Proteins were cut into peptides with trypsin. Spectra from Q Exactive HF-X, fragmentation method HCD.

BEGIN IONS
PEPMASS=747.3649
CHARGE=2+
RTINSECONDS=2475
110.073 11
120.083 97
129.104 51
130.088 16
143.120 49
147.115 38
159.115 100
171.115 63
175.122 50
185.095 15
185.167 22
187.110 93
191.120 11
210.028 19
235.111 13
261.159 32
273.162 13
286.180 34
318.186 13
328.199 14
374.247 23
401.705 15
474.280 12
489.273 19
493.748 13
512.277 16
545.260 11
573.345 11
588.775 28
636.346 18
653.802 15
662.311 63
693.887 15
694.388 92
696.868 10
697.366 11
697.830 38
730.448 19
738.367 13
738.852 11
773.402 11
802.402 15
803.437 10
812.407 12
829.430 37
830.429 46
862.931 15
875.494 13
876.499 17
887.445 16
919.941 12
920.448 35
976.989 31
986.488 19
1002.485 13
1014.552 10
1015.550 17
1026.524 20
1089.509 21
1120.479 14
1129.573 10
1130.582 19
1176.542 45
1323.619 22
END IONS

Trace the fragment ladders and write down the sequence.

At charge 2+, a precursor m/z of 747.3649 gives a neutral mass of 1492.715 Da.

The y series is read from the C-terminus and starts from water plus a proton (19.018):
y1 147.115: +128.097 = K
y2 261.159: +114.044 = N
y3 374.247: +113.088 = L/I
y4 489.273: +115.026 = D
y5 636.346: +147.073 = F
y6 773.402: +137.056 = H
y7 887.445: +114.043 = N
y8 1002.485: +115.040 = D
y9 1089.509: +87.024 = S
y10 1176.542: +87.033 = S
y11 1323.619: +147.077 = F
The gap from the last y ion to the whole peptide (MH+) is 170.10, which corresponds to tentatively A + V, or G + L/I, order unknown

b series | from N-terminus | start H+ (1.007):
b2 171.115: +170.108 = tentatively A + V, or G + L/I, order unknown
b3 318.186: +147.071 = F
b? 1120.479: +802.293 = unidentified residues
Taking water and the last b ion from MH+ leaves 355.23 = unidentified residues

Reading, N- to C-terminus: [170.108]FSSDNHFDLNK (unresolved stretches are given as masses). Read L as L or I.

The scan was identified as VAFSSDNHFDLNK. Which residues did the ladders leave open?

The gap of 170.108 is VA, calculated 170.106.
Whole peptide: calculated 1492.695 Da, measured 1492.715.

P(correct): 0.99
Annotated peaks:
120.083	immonium F
662.311	y11++
171.115	b2
129.104	y1-H2O
143.120	a2
1176.542	y10
697.830	y12++
147.115	y1
261.159	y2
588.775	y10++
374.247	y3
1323.619	y11
1089.509	y9
489.273	y4
636.346	y5
130.088	y1-NH3
887.445	y7
653.802	y11-NH3++
1120.479	b10
318.186	b3
738.367	prec-H2O++
1002.485	y8
738.852	prec-NH3++
110.073	immonium H
773.402	y6
545.260	y9++
Probable co-eluting peptide: SVVLDTTEYVDGKPETQQAR, 3+, precursor 746.05. Ions: y1 175.122, b2 187.110, b3 286.180, y7 829.430, y9 1014.552, y10 1129.573